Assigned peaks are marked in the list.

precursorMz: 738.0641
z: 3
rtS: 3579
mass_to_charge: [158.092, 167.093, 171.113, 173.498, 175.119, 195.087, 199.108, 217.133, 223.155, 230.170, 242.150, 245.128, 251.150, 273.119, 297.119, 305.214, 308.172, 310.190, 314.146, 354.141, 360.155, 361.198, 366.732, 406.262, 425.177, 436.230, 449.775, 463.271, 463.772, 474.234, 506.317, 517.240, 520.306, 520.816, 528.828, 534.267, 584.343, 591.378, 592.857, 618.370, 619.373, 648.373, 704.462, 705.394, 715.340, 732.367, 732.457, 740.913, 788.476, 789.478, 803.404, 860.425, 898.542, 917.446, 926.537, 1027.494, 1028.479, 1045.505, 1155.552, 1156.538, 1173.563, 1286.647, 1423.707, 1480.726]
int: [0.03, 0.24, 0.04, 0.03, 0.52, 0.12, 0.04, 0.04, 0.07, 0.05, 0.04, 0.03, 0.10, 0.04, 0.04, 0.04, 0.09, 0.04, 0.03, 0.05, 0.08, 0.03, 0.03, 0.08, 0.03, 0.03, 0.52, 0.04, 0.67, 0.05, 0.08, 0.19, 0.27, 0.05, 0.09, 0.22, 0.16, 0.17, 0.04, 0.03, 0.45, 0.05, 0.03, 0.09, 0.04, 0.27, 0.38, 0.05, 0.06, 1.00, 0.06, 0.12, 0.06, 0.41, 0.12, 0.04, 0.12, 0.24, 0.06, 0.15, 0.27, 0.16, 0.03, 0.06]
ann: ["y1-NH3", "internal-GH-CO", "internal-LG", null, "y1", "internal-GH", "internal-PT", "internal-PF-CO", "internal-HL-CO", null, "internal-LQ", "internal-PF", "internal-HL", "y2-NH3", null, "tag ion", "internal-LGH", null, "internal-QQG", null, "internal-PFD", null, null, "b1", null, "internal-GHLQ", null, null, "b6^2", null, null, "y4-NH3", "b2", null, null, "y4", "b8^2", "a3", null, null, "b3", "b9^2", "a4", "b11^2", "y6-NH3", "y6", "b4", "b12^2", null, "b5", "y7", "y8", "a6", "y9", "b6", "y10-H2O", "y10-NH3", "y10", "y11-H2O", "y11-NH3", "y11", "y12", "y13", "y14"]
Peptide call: (tmtpro)-TNVLGHLQQGGAPTPFDR, almost certain
Modifications: a TMTpro tag on the N-terminus
Chemical formula: C91[13C]7H155N27[15N]2O29
Calculated mass: 2211.1721 Da
Mass error: -0.7 ppm
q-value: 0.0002
Measured neutral mass: 2211.170 Da
Stretches of unproven order: P13-T14, P15-D17

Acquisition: The origin of the sample is Rattus norvegicus. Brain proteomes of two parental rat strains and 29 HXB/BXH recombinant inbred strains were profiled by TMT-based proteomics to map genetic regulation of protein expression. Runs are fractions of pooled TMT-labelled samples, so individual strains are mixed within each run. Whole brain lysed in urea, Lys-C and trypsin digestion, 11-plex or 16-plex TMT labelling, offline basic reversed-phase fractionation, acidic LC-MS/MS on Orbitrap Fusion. The sample: material: whole brain. The enzyme used for digestion was trypsin. Data were collected with HCD fragmentation on Orbitrap Fusion.